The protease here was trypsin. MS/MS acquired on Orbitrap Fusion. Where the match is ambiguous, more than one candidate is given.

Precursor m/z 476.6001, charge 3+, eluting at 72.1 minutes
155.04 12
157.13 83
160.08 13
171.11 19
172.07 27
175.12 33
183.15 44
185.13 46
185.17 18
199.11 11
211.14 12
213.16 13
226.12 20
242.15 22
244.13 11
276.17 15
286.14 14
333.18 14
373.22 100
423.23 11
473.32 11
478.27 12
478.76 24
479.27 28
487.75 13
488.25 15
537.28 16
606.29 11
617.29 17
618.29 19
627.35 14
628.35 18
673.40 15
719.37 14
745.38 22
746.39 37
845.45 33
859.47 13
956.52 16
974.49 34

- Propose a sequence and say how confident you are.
  1. LAGLVEGDAEKLGR: 0.99

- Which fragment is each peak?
  a2 at 157.13; y1 at 175.12; b2 at 185.13; b3 at 242.15; internal-VEG at 286.14; y8(2+) at 423.23; y4 at 473.32; y9(2+) at 487.75; y9(2+) M+1 at 488.25; y10(2+) at 537.28; y6 at 673.40; y8 at 845.45; y9 at 974.49

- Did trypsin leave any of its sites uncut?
  1, after K11.